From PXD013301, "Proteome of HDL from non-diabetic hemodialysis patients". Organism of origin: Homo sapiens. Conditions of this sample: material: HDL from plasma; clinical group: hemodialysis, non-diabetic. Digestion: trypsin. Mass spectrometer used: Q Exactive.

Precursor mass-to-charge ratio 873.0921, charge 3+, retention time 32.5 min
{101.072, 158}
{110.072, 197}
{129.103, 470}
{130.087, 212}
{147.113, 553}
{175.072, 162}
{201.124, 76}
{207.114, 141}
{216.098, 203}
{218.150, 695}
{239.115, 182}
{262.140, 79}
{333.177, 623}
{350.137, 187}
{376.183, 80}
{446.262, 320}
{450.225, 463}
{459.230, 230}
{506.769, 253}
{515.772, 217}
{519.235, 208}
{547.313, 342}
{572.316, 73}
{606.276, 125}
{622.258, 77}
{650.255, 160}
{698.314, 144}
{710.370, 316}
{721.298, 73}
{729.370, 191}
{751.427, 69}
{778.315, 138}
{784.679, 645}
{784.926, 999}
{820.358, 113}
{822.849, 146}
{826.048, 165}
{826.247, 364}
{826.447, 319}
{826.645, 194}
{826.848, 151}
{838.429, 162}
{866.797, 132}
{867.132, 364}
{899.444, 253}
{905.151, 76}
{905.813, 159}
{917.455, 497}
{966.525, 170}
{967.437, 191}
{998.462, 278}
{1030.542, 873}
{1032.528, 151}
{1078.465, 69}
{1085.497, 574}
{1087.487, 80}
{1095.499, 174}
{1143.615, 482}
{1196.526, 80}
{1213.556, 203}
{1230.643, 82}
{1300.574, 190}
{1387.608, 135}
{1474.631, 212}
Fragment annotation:
147.113	y1 +K
218.150	y2 +A
333.177	y3 +D
446.262	y4 +L
547.313	y5 +T
710.370	y6 +Y
838.429	y7 +Q
998.462	y8 +C[Carbamidomethyl]
1085.497	y9 +S
1213.556	y10 +Q
1300.574	y11 +S
1387.608	y12 +S
1474.631	y13 +S
519.235	b4
729.370	b6 +PL
917.455	b8 +ST
459.230	b8(2+)
1030.542	b9 +L
515.772	b9(2+)
1143.615	b10 +I
572.316	b10(2+)
1230.643	b11 +S
129.103	y1-H2O
130.087	y1-NH3
201.124	y2-NH3
1196.526	y10-NH3
899.444	b8-H2O
450.225	b8-H2O(2+)
506.769	b9-H2O(2+)
175.072	internal SS
216.098	internal SQ
101.072	immonium Q
Matches:
1. [Carbamidomethyl]-GM[Oxidation]TRPLSTLISSSQSC[Carbamidomethyl]QYTLDAK [moderate]